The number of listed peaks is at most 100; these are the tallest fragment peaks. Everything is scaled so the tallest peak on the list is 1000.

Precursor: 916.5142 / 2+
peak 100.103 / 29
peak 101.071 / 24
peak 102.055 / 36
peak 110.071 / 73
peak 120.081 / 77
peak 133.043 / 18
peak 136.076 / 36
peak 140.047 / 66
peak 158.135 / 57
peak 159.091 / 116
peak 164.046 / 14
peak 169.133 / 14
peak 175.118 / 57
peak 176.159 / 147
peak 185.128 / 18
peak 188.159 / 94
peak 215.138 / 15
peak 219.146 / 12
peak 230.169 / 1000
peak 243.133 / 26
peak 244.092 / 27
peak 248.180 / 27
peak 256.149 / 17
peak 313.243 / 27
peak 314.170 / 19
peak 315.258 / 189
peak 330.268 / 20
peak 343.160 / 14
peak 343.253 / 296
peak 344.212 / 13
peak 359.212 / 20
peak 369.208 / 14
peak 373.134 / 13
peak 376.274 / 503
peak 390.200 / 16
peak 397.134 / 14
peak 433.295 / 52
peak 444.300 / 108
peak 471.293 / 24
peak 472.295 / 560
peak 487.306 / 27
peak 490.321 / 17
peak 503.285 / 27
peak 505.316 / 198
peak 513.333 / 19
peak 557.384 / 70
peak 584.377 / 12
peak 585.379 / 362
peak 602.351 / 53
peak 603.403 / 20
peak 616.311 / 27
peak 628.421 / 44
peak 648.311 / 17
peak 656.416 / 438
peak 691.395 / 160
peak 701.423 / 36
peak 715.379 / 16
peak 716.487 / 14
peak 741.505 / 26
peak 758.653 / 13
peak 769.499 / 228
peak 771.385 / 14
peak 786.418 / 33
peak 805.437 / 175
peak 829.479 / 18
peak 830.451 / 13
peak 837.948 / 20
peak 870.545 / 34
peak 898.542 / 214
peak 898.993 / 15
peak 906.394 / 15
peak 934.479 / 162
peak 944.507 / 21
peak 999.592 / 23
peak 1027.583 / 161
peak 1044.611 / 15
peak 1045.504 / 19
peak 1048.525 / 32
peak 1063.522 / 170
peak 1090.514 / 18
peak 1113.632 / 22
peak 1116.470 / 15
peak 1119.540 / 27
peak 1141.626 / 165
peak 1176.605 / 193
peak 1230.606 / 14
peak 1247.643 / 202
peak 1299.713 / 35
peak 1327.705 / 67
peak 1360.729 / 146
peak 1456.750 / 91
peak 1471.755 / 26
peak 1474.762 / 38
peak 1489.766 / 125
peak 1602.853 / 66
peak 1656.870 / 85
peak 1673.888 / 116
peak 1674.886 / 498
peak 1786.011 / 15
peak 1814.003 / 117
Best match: [TMT6plex]-LELALEENWEK[TMT6plex]
How sure: 0.99
Alternative assignments: none close
Modifications: a TMT 6/10/11-plex tag on the N-terminus and a TMT 6/10/11-plex tag on K11
Mass error: +0.3 ppm
Cleavages seen: 10 of 10
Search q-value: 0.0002
Fragment matches:
102.055	Imm-E
159.091	Imm-W
185.128	internal LA
215.138	internal EL-CO
230.169	tag ion
243.133	internal EL
244.092	internal EN
314.170	internal ELA
315.258	a1
343.253	b1
373.134	internal EEN
376.274	y1
444.300	a2
472.295	b2
487.306	y2-H2O
505.316	y2
557.384	a3
585.379	b3
628.421	a4
656.416	b4
691.395	y3
741.505	a5
769.499	b5
805.437	y4
870.545	a6
898.542	b6
934.479	y5
999.592	a7
1027.583	b7
1045.504	y6-H2O
1063.522	y6
1113.632	a8
1141.626	b8
1176.605	y7
1230.606	y8-NH3
1247.643	y8
1299.713	a9
1327.705	b9
1360.729	y9
1456.750	b10
1471.755	y10-H2O
1489.766	y10

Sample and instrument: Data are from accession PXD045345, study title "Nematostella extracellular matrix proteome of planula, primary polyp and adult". Organism(s): Nematostella vectensis. Sample details: material: decellularized mesoglea (extracellular matrix). Peptides were generated by digestion with trypsin. Instrument: Q Exactive.